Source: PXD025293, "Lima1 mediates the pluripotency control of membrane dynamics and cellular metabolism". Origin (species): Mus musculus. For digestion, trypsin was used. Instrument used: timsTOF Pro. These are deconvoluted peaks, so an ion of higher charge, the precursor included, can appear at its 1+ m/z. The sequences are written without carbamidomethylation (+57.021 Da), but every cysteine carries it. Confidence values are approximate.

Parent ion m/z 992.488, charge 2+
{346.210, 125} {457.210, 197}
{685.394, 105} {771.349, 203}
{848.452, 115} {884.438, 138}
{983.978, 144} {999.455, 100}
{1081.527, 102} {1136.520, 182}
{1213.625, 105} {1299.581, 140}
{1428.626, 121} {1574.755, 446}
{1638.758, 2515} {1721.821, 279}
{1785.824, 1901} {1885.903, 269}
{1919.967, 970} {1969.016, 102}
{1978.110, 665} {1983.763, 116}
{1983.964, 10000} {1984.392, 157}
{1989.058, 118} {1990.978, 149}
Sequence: VVFPIEYHDIWQM[Oxidation]YK
Posterior probability: 99%
Formula: C96H134N20O24S; Calculated mass: 1982.9601 Da; Intensity explained: 86%; Bond coverage: 9 of 14; From protein: Ribonucleoside-diphosphate reductase subunit M2 (Rrm2, P11157); Position in protein: 82-96; Organism: Mus musculus; Measured neutral mass: 1982.961 Da; Residues whose order the peaks leave open: P4-I5, W11-Q12, M13-K15
What each peak is:
y3: 457.210
y5: 771.349
y6: 884.438
y7: 999.455
y8: 1136.520
y9: 1299.581
y10: 1428.626
y12: 1638.758
y13: 1785.824
b3: 346.210
b6: 685.394
b7: 848.452
b10: 1213.625
y12-CH4SO: 1574.755
y13-CH4SO: 1721.821
precursor-NH3^2+: 983.978
precursor: 1983.964